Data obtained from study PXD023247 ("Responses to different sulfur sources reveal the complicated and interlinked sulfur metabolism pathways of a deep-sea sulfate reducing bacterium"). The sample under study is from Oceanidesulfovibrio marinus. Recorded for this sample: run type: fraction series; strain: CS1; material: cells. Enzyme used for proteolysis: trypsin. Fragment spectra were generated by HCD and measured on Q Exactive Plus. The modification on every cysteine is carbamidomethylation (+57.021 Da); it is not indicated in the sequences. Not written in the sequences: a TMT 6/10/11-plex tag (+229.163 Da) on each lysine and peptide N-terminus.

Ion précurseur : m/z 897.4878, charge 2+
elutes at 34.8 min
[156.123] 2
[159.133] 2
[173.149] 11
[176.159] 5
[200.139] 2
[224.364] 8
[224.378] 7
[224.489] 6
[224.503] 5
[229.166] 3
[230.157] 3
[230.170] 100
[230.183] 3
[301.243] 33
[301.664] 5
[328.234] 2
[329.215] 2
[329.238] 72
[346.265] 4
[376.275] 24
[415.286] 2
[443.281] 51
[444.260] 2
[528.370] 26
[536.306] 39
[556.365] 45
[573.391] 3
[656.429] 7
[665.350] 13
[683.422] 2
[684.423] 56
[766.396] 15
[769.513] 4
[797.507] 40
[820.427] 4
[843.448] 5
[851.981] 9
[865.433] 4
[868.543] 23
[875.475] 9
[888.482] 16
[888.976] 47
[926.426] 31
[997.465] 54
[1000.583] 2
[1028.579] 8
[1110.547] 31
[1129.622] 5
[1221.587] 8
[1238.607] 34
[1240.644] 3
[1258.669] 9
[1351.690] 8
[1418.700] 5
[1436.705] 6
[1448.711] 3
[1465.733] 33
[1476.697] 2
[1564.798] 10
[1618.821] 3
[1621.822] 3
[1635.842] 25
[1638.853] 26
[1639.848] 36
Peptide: VNIQLACTECK (99%)
Modified residues: only the fixed ones
Chemical formula: C70[13C]8H134N18[15N]2O23S2
Precursor error: +1.6 ppm
Matched intensity: 79%
Protein match: Large ribosomal subunit protein bL33 (rpmG, A0A6P1ZL04)
Protein's organism: Oceanidesulfovibrio marinus
Measured neutral mass: 1792.961 Da
Order taken from the database: none
Explained peaks:
376.28: y1
536.31: y2
665.35: y3
766.40: y4
926.43: y5
997.47: y6
1110.55: y7
1238.61: y8
1351.69: y9
1465.73: y10
329.24: b1
443.28: b2
556.37: b3
684.42: b4
797.51: b5
868.54: b6
1028.58: b7
1129.62: b8
1258.67: b9
1418.70: b10
1221.59: y8-NH3
1448.71: y10-NH3
1240.64: b9-H2O
301.24: a1
415.29: a2
528.37: a3
656.43: a4
769.51: a5
1000.58: a7
888.48: parent-H2O 2+
888.98: parent-NH3 2+
230.17: intact tag